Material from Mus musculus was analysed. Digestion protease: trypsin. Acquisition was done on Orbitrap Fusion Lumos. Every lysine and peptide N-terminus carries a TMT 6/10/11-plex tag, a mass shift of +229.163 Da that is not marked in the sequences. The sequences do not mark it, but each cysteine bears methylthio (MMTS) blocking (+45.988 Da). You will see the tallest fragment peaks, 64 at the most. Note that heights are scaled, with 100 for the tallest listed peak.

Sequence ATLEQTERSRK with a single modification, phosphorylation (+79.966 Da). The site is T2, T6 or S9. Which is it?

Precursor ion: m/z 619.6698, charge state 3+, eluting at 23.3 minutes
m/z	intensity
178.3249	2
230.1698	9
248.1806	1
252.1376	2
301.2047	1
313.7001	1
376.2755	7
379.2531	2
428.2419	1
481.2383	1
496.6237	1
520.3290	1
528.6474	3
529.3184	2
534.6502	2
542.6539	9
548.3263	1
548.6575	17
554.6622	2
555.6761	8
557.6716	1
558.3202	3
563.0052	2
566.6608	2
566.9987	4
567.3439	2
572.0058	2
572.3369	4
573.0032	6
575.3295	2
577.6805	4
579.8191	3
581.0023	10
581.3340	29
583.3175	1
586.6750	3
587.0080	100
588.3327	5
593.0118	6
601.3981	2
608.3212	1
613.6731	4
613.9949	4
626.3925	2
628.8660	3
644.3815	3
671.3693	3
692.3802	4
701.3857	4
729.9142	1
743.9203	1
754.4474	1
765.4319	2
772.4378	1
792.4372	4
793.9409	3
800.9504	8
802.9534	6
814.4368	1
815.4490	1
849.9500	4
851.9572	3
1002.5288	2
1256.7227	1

Modification site S9, peptide ATLEQTERS[Phospho]RK. The observation of y(4)^2 at 428.2419, b(8)^2 at 579.8191 and b(7) at 1002.5288 is consistent with S9 and inconsistent with T6. On the basis of b(8)^2 at 579.8191, b(4) at 644.3815 and b(7) at 1002.5288, the site that fits is S9, not T2.

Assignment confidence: 99%
What each peak is:
cleaved tag: 230.1698
b(1): 301.2047
y(1): 376.2755
y(4)-H3PO4^2: 379.2531
y(4)^2: 428.2419
b(8)^2: 579.8191
prec-H3PO4^3: 587.0080
y(3)-H3PO4: 601.3981
prec-H2O^3: 613.6731
prec-NH3^3: 613.9949
b(4): 644.3815
b(10)-H3PO4^2: 692.3802
y(10)-H3PO4^2: 729.9142
b(5): 772.4378
b(7): 1002.5288